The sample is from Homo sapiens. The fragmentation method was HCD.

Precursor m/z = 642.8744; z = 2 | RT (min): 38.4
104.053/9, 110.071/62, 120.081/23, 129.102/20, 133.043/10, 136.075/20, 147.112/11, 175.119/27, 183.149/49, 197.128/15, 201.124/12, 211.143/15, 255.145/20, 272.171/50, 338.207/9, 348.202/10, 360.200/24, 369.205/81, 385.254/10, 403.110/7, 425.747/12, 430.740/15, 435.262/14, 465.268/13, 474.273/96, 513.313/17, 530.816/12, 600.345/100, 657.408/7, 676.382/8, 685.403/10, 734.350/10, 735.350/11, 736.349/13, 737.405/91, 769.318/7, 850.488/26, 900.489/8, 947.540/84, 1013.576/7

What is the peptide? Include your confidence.
(-17.03)-QILPLHSQIPR (confidence 99%)

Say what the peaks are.
600.345 (y5); 474.273 (y8++); 737.405 (y6); 947.540 (y8); 369.205 (y6++); 110.071 (H immonium); 272.171 (y2); 183.149 (internal LP-CO); 175.119 (y1); 850.488 (y7); 360.200 (y6-H2O++); 255.145 (y2-NH3); 513.313 (y4); 211.143 (internal LP); 197.128 (a2); 435.262 (b4); 465.268 (y8-H2O++); 530.816 (y9++); 425.747 (y7++); 685.403 (b6); 385.254 (y3); 348.202 (internal PLH); 338.207 (b3); 900.489 (b8); 657.408 (a6); 1013.576 (b9)

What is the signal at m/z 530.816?
m/z 530.816 represents y9++, namely the last 9 residues (LPLHSQIPR), charge 2+.